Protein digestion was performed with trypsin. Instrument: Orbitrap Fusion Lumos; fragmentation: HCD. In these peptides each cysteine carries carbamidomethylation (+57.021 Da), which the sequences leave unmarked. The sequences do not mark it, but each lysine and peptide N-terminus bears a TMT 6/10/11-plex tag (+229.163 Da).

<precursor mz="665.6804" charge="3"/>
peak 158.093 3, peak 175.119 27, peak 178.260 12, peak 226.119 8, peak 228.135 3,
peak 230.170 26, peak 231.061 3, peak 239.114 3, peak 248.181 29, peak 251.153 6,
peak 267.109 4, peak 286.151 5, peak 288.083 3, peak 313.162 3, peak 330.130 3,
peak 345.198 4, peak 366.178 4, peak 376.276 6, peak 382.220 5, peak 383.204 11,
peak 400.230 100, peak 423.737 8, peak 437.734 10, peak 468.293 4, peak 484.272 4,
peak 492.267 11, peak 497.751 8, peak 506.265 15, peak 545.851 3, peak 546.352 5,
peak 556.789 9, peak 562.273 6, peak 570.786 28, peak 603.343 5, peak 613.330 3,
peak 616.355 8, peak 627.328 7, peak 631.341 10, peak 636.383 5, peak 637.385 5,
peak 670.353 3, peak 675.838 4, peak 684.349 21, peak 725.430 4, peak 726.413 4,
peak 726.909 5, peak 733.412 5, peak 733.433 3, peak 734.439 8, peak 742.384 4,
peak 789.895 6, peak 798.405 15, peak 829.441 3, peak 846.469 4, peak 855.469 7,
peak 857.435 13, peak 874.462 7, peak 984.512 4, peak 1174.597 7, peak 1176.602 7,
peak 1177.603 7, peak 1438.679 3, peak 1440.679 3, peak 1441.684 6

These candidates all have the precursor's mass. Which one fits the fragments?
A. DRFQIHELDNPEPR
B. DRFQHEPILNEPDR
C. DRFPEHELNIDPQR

C. Matched b and y ions by option: 3 for A, 3 for B and 14 for C.

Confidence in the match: 0.99
Peak labels: 175.119 y_1 | 400.230 y_3 | 742.384 y_6 | 855.469 y_7 | 984.512 y_8 | 345.198 b_1 | 251.153 b_2++ | 874.462 b_5 | 437.734 b_5++ | 506.265 b_6++ | 570.786 b_7++ | 627.328 b_8++ | 684.349 b_9++ | 798.405 b_11++ | 158.093 y_1-NH3 | 286.151 y_2-NH3 | 382.220 y_3-H2O | 383.204 y_3-NH3 | 484.272 b_2-NH3 | 631.341 b_3-NH3 | 857.435 b_5-NH3 | 497.751 b_6-NH3++ | 562.273 b_7-NH3++ | 675.838 b_9-NH3++ | 789.895 b_11-NH3++ | 846.469 a_5 | 226.119 int. PQ | 228.135 int. LN | 239.114 int. EH-CO | 267.109 int. EH | 230.170 whole tag